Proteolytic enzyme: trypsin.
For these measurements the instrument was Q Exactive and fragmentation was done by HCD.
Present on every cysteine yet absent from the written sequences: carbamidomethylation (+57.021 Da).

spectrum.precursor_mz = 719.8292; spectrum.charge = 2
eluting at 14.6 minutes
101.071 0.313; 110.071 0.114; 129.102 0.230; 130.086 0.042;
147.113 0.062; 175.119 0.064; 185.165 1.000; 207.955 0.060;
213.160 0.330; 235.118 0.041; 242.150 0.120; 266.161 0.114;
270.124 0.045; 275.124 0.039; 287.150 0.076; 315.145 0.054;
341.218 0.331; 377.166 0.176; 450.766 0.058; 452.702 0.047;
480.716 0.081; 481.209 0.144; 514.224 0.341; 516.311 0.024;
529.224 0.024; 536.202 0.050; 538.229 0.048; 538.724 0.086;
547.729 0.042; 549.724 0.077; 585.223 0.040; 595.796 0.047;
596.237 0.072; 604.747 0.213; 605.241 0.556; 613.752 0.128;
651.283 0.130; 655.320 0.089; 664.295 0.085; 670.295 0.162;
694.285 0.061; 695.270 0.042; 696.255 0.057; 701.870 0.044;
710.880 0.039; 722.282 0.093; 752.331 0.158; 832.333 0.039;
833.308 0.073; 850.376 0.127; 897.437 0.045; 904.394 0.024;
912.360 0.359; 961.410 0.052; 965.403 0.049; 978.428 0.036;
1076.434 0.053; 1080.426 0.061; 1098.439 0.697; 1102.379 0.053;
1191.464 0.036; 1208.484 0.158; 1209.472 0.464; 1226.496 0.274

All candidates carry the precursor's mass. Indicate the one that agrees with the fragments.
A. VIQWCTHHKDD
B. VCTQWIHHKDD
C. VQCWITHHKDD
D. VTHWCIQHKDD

Option A, VIQWCTHHKDD.

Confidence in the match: 99%
Labelled peaks: {"Q immonium": 101.071, "H immonium": 110.071, "a2": 185.165, "b2": 213.160, "internal-IQ": 242.150, "internal-HK": 266.161, "internal-HH": 275.124, "internal-QW-28": 287.150, "internal-QW": 315.145, "b3": 341.218, "y3": 377.166, "y4": 514.224, "internal-CTHH": 536.202, "y8^2": 549.724, "internal-WCTH": 585.223, "b9^2": 595.796, "y9-18^2": 604.747, "y9-17^2": 605.241, "y9^2": 613.752, "y5": 651.283, "y10^2": 670.295, "y6": 752.331, "y7": 912.360, "y8-18": 1080.426, "y8": 1098.439, "y9-18": 1208.484, "y9-17": 1209.472, "y9": 1226.496}